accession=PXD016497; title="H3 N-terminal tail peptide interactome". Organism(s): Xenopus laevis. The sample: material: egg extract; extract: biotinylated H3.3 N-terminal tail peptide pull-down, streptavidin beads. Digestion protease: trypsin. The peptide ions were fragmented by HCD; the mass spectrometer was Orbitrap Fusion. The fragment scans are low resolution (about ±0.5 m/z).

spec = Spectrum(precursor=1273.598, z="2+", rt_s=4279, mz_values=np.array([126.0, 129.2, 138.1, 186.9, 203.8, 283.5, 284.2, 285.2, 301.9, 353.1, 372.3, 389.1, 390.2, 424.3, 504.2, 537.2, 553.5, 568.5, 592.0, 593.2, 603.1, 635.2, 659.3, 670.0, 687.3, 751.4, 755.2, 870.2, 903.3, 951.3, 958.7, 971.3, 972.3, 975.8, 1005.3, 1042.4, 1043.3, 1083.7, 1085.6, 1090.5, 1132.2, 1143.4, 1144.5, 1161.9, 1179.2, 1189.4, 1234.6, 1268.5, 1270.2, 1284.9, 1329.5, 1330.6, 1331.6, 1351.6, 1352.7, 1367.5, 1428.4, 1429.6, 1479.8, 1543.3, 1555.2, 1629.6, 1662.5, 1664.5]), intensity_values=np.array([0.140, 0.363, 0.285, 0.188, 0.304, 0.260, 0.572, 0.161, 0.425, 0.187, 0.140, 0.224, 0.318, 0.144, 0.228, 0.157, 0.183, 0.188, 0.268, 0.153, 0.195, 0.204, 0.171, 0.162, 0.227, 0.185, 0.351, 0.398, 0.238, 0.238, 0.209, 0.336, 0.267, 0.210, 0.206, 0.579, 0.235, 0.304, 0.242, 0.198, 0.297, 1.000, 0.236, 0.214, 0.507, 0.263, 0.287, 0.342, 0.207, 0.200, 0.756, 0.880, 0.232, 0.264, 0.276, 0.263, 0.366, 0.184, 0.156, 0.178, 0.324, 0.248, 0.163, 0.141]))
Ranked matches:
1) ISTLSTSNNSLVWTATDYSDGEGK, probability 99%
Molecular formula: C108H168N28O43 | Calculated mass: 2545.1820 Da | Cleavages seen: 11 of 23 | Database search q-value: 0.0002 | Measured neutral mass: 2545.181 Da
Annotation:
1143.4: y11
1329.5: y12
1042.4: y10
284.2: b3-H2O
301.9: b3
870.2: y8
1428.4: y13
129.2: y1-H2O
755.2: y7
971.3: y9
390.2: y4
592.0: y6
1144.5: y11+i
1043.3: y10+i
1090.5: a11
603.1: b6
1429.6: y13+i